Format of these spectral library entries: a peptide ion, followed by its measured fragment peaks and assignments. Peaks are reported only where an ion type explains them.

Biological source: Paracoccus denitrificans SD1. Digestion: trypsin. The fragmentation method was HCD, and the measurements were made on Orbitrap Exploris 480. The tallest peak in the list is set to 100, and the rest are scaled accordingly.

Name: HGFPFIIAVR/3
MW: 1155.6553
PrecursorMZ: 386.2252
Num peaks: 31
86.10 100 immonium L/I
110.07 12 immonium H
120.08 25 immonium F
143.12 3 internal AV-CO
157.13 2 internal IA-CO
158.09 4 y1-NH3
171.11 3 internal AV
175.12 18 y1
185.13 4 internal IA
195.09 9 b2
217.13 2 internal FP-CO
220.11 2 b4(2+)
229.66 3 y4(2+)
245.13 3 internal FP
257.16 5 y2-NH3
274.19 6 y2
302.15 2 internal GFP
324.15 10 b3-H2O
328.20 3 y3-NH3
342.16 35 b3
345.22 38 y3
392.20 2 internal FPF
439.21 9 b4
441.28 2 y4-NH3
458.31 58 y4
558.28 8 a5
568.27 2 b5-H2O
571.39 15 y5
586.28 28 b5
671.37 4 a6
699.36 8 b6
Match confidence: near certain